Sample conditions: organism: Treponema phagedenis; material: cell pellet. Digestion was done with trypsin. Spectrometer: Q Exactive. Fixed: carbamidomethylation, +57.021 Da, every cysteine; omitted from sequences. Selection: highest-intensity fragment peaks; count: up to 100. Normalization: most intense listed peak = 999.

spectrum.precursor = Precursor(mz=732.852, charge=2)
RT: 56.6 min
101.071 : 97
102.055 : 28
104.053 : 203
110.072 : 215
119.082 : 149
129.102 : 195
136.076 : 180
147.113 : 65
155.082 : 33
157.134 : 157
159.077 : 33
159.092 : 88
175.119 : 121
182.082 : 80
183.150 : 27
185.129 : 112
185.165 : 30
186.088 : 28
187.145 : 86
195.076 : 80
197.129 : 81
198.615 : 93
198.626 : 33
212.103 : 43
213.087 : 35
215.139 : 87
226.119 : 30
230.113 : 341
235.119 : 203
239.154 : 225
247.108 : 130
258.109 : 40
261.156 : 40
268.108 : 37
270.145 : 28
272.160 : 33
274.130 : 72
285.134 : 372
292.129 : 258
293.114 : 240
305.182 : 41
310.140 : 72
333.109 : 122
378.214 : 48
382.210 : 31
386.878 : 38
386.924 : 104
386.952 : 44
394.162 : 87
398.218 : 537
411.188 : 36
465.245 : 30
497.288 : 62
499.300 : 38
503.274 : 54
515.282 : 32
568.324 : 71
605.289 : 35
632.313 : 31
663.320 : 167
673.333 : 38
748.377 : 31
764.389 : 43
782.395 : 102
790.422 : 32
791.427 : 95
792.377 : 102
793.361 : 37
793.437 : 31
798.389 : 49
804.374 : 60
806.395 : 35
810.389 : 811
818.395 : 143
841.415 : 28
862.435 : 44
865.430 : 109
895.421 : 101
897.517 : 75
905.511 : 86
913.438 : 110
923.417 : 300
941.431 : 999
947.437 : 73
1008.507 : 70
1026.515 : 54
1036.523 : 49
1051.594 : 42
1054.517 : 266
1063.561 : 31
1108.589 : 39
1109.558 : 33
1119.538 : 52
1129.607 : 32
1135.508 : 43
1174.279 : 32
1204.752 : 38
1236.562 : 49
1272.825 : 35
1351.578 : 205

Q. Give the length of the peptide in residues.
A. It contains 13 residues.

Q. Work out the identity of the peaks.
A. 182.082 [y1+]; 310.140 [y2+]; 411.188 [y3+]; 235.119 [b2+]; 663.320 [b7+]; 810.389 [b8+]; 941.431 [b9+]; 1054.517 [b10+]; 292.129 [y2-H2O+]; 293.114 [y2-NH3+]; 394.162 [y3-NH3+]; 274.130 [b3-H2O+]; 792.377 [b8-H2O+]; 793.361 [b8-NH3+]; 923.417 [b9-H2O+]; 782.395 [a8+]; 913.438 [a9+]; 1026.515 [a10+]; 382.210 [int. PGLN]; 101.071 [imm(Q)]; 104.053 [imm(M)]; 110.072 [imm(H)]; 136.076 [imm(Y)]

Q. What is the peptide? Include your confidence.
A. HPGLNSGFMITQY
How sure: high, 99%
Could also be: none found